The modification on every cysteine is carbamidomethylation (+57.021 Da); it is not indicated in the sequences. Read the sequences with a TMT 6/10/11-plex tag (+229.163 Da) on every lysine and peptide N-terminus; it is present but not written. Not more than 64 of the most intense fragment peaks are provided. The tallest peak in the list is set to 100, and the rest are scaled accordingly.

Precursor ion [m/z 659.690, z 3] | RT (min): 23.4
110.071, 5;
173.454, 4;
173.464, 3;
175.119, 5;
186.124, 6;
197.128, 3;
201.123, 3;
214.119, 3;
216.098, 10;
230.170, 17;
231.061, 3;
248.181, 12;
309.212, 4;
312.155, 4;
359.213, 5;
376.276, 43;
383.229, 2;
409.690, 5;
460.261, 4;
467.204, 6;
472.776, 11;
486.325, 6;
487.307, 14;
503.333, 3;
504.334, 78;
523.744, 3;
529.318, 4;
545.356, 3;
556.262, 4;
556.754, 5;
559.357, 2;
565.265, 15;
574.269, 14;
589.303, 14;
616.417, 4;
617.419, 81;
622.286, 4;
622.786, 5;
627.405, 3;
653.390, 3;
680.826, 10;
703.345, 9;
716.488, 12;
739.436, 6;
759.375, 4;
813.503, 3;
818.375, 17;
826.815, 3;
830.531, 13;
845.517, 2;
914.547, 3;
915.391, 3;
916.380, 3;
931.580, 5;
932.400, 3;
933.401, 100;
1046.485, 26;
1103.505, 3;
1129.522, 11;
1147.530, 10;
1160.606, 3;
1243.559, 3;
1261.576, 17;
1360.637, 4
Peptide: ETENDDLTNVIQK - 99%
Modified residues: only the fixed ones
Elemental formula: C78[13C]8H143N19[15N]2O31
Monoisotopic mass: 1976.0468 Da
Explained intensity: 76%
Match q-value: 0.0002
Organism: Homo sapiens
Residues the ladder does not order: none
Fragment ions: {"933.401": "b6", "617.419": "y3", "504.334": "y2", "376.276": "y1", "1046.485": "b7", "818.375": "b5", "1261.576": "b9", "230.170": "tag ion", "487.307": "y2-NH3", "589.303": "b3", "830.531": "y5", "716.488": "y4", "1129.522": "b8-H2O", "1147.530": "b8", "216.098": "int(TN)", "703.345": "b4", "186.124": "int(NV-CO)", "486.325": "y2-H2O", "931.580": "y6", "359.213": "b1", "460.261": "b2", "309.212": "y3 2+", "1360.637": "b10", "916.380": "b6-NH3", "915.391": "b6-H2O", "214.119": "int(NV)", "813.503": "y5-NH3", "1243.559": "b9-H2O", "231.061": "int(DD)", "914.547": "y6-NH3"}

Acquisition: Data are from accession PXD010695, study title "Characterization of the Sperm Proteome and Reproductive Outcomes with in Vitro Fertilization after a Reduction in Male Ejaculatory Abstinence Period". The sample was taken from Homo sapiens. Digest: trypsin. MS2 spectra: HCD, acquired on Orbitrap Fusion.